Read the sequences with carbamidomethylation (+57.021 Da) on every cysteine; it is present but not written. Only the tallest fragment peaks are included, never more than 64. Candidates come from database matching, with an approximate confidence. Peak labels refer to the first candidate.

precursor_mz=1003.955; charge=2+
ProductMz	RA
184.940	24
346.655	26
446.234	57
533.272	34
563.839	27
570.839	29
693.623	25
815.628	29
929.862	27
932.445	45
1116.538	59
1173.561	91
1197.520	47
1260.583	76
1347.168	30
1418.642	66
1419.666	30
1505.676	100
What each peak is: 446.234 is y4+ | 533.272 is y5+ +S | 932.445 is y10+ | 1116.538 is y12+ +PS | 1173.561 is y13+ +G | 1260.583 is y14+ +S | 1418.642 is y16+ +GT | 1505.676 is y17+ +S
ID: SGASAQSGTSGPSGPSGTSPSSR
Estimated confidence: 0.90
Modified residues: none
Elemental formula: C77H127N27O36
Explained intensity: 64%
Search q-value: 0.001
Termini: one end was not made by the enzyme
Order not shown by the fragments: S1-Q6, G8-T9, P12-S13, G14-T18, P20-R23

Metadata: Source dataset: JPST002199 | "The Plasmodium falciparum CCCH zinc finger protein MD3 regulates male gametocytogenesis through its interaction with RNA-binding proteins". Recorded for this sample: organism: Plasmodium falciparum. The digestion used trypsin. Fragmentation by HCD.